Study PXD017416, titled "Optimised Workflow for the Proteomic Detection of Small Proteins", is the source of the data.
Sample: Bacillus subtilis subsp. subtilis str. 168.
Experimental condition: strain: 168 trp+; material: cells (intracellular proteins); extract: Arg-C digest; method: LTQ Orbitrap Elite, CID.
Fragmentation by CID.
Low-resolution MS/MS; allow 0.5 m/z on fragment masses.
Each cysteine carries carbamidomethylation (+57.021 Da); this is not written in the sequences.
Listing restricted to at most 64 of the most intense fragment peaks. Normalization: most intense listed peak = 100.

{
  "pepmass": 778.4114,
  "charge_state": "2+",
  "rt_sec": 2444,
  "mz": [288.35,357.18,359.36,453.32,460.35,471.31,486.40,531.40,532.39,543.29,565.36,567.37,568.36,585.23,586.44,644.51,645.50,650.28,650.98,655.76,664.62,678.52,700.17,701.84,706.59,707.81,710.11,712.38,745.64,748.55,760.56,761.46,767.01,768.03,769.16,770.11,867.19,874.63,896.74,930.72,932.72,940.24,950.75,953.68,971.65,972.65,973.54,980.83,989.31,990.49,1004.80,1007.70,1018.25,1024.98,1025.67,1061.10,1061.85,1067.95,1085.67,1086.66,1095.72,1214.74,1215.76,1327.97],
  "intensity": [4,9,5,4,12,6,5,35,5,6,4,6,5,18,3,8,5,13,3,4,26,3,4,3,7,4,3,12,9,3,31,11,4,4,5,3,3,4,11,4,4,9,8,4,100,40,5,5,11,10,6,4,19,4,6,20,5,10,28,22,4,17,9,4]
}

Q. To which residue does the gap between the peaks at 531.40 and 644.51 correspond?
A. The gap equals 113.11 and corresponds to leucine or isoleucine (L/I), which has a residue mass of 113.08.

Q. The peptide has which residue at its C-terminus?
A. R = arginine.

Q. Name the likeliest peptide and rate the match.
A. EVIENPETIATAIR - 99%

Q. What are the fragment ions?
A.
y2	288.35
y3	359.36
b4-H2O	453.32
y4	460.35
b4	471.31
y9++	486.40
y5	531.40
y5 isotope	532.39
b5-H2O	567.37
b5	585.23
y6	644.51
y12++	664.62
y7	745.64
y8	874.63
y9-H2O	953.68
y9	971.65
y9 isotope	972.65
b9-H2O	1007.70
b9	1025.67
y10	1085.67
y10 isotope	1086.66
y11	1214.74
y11 isotope	1215.76